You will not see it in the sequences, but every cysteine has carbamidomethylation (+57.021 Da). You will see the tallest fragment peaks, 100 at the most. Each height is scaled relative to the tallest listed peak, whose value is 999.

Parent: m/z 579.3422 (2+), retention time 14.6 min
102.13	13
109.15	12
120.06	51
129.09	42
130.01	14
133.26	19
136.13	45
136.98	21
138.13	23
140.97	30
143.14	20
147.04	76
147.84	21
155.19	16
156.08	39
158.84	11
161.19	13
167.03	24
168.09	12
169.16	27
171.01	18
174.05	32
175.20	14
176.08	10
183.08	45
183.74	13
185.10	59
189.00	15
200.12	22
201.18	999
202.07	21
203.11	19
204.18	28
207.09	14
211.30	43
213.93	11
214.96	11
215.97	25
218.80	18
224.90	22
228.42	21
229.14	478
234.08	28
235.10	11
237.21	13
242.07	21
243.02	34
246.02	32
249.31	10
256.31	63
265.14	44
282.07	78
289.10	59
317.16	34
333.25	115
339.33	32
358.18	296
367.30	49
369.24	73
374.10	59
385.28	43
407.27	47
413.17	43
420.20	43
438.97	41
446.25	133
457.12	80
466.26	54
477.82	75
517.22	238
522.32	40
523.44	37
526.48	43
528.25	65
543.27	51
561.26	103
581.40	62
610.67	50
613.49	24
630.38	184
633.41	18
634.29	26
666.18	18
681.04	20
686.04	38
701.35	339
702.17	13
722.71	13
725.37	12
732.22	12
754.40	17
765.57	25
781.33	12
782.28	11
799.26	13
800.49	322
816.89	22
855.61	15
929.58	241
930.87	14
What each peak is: y1 = 147.04, y2 = 246.02, y3 = 333.25, y4 = 446.25, y5 = 517.22, y6 = 630.38, y7 = 701.35, y8 = 800.49, y9 = 929.58, b2 = 229.14, b3 = 358.18, b4 = 457.12, b5 = 528.25, y1-H2O = 129.09, a2 = 201.18, y7 13C = 702.17
Sequence: DLEVALALSVK, 99%
Formula: C52H92N12O17
Matched intensity: 59%
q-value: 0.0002
Residues whose order the peaks leave open: D1-L2

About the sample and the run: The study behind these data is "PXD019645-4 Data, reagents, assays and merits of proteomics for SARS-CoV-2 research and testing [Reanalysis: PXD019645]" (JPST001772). Digestion enzyme: trypsin. The peptides were measured on Orbitrap Fusion Lumos. MS2 resolution: low (0.5 m/z tolerance).